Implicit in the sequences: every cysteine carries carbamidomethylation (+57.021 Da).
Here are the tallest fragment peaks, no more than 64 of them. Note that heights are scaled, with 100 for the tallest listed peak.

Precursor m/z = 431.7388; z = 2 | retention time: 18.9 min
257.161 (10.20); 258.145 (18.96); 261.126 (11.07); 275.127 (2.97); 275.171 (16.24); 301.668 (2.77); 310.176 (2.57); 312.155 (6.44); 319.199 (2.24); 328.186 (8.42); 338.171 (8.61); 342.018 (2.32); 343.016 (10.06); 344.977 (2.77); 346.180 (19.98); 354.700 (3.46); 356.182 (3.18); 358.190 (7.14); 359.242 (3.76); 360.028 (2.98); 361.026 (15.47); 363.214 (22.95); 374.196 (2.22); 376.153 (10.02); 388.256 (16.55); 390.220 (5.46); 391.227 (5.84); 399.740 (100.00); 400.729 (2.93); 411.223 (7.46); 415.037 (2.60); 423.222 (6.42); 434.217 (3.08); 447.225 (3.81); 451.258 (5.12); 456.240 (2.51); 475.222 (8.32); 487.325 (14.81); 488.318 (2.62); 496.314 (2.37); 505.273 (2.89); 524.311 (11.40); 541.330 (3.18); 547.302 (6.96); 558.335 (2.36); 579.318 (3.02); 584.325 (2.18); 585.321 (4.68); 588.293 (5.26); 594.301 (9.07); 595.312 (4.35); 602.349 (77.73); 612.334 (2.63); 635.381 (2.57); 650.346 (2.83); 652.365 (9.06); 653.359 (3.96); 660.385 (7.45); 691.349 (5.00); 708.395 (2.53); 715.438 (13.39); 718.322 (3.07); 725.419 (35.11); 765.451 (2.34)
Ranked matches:
1. M(+15.99)IDVLQK (99%)
Modifications: oxidation on M1
Calculated monoisotopic mass: 861.4630 Da
Precursor mass error: +0.1 ppm
Matched intensity: 58%
Backbone bonds with an ion: 5 of 6
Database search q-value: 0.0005
From protein: Regulatory protein, FmdB family (MXAN_3699, Q1D637)
Location: 14-20
Observed mass: 861.463 Da
Order not shown by the fragments: Q6-K7
Peak assignments: 257.161 is y2-H2O, 258.145 is y2-NH3, 261.126 is b2, 275.171 is y2, 312.155 is b3-CH4SO, 328.186 is internal IDV, 376.153 is b3, 388.256 is y3, 399.740 is prec-CH4SO++, 411.223 is b4-CH4SO, 423.222 is prec-NH3++, 447.225 is a4, 475.222 is b4, 487.325 is y4, 524.311 is b5-CH4SO, 585.321 is y5-NH3, 602.349 is y5, 652.365 is b6-CH4SO, 715.438 is y6

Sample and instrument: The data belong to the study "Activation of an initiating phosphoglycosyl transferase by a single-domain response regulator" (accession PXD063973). The sample was obtained from Myxococcus xanthus DK 1622. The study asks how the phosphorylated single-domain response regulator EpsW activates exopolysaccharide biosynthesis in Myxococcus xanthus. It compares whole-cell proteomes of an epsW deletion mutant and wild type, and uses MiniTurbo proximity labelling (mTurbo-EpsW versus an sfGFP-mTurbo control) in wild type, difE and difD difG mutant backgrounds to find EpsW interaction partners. The protease used was trypsin. Acquisition details: instrument Orbitrap Exploris 480, fragmentation HCD.